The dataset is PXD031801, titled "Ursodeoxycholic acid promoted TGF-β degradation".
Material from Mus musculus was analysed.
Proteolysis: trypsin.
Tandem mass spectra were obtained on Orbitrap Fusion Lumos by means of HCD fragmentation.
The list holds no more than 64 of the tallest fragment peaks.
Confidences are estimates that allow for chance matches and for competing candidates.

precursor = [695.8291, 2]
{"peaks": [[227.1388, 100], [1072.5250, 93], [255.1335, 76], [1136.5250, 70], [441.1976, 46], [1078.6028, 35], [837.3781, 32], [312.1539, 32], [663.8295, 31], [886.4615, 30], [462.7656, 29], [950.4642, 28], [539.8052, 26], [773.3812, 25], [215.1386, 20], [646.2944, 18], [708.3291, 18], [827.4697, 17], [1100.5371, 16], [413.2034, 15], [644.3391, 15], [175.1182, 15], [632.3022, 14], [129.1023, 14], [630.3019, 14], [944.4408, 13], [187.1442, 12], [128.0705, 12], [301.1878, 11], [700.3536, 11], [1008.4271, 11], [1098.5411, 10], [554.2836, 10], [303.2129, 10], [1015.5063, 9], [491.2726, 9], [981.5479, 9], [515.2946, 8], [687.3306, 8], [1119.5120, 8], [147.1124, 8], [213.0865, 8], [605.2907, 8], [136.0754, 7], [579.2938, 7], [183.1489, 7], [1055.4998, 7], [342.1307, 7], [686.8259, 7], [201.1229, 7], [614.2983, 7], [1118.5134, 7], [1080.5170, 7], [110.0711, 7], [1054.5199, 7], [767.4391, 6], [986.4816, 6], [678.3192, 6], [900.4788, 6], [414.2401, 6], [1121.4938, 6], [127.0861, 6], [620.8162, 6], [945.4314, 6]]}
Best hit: [Delta:H(2)C(2)]-VEGELEEM[Oxidation]ERK
Estimated probability: 50%
Also possible: something else (50%)
Peak labels:
227.1388: a2
1072.5250: y9-64
255.1335: b2
1136.5250: y9
441.1976: b4
837.3781: y6
312.1539: b3
663.8295: parent-64^2+
886.4615: y7-64
950.4642: y7
773.3812: y6-64
708.3291: y5
413.2034: a4
644.3391: y5-64
129.1023: y1-18
554.2836: b5
303.2129: y2
1015.5063: y8-64
515.2946: y4-64
687.3306: parent-18^2+ isotope
1119.5120: y9-17
147.1124: y1
579.2938: y4
686.8259: parent-18^2+
1118.5134: y9-18
414.2401: y3-18